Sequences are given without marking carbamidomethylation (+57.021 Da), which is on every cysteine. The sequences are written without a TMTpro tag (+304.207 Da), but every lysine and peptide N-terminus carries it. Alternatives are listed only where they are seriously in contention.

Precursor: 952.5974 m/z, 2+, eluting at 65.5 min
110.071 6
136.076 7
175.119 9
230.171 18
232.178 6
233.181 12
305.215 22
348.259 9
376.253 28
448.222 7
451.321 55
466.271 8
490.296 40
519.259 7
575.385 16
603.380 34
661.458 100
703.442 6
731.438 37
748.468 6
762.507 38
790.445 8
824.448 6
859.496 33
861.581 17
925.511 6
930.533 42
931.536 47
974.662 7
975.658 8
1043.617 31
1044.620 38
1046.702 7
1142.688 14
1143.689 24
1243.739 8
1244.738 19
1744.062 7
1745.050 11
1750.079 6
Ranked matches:
1. ANLQQAIVTPLK | 0.99
PTMs: only the fixed ones
Formula: C74[13C]14H152N18[15N]4O23
Theoretical neutral mass: 1903.1752 Da
Share of listed intensity explained: 78%
Cleavages seen: 10 of 11
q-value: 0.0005
From protein: Targeting protein for Xklp2 (TPX2, Q9ULW0)
Position in protein: 64-75
Taxon: Homo sapiens
Precursor neutral mass: 1903.180 Da
Residues whose order the peaks leave open: P10-L11
Assigned peaks:
whole tag	305.215
a1	348.259
b1	376.253
y1	451.321
b2	490.296
a3	575.385
b3	603.380
y3	661.458
a4	703.442
b4	731.438
y4	762.507
b5	859.496
y5	861.581
b6	930.533
b6 M+1	931.536
y6	974.662
y6 M+1	975.658
b7	1043.617
b7 M+1	1044.620
b8	1142.688
b9	1243.739

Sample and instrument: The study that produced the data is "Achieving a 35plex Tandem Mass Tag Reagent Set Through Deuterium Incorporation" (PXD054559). Species sampled: Homo sapiens. Conditions of this sample: material: cells. Proteins were digested with trypsin. Which fragmentation method? HCD.